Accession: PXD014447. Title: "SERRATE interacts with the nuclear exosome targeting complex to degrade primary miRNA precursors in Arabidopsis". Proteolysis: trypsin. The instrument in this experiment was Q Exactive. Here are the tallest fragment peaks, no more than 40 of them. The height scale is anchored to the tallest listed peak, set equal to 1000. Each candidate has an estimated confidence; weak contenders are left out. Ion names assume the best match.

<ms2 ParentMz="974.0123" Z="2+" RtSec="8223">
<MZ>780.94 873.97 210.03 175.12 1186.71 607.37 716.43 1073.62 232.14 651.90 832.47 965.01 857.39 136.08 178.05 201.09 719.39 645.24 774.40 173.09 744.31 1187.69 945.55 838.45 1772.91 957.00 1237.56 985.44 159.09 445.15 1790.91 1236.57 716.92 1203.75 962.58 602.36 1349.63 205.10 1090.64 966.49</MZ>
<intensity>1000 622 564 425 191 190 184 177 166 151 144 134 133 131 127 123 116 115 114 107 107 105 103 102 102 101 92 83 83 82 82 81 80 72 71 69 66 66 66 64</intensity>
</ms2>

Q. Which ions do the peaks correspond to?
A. y(1) +R 175.12; y(4) +LYR 607.37; y(7) +ILE 962.58; y(8) +Q 1090.64; y(9)^2+ +L 602.36; y(10)^2+ +V 651.90; y(11)^2+ +E 716.43; y(12)^2+ +E 780.94; y(13)^2+ +D 838.45; y(14)^2+ +A 873.97; b(2) +AE 201.09; b(6) 645.24; b(7) +V 744.31; b(8) +L 857.39; b(9) +Q 985.44; b(15) 1772.91; y(5)-17 719.39; y(6)-17 832.47; y(7)-17 945.55; y(8)-17 1073.62; a(2) 173.09; precursor-18^2+ 965.01; internal EADE 445.15; imm. Y 136.08

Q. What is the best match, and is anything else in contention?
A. AEADEEVLQILELYRR, probability 99%

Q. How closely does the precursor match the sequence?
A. Error -0.4 ppm vs. calculated m/z 974.0127.

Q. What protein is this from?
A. Proline--tRNA ligase, cytoplasmic (At3g62120, Q9M1R2), residues 213 to 228; number of other genes with the same peptide: 3.

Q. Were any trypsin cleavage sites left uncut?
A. 1 (after R15).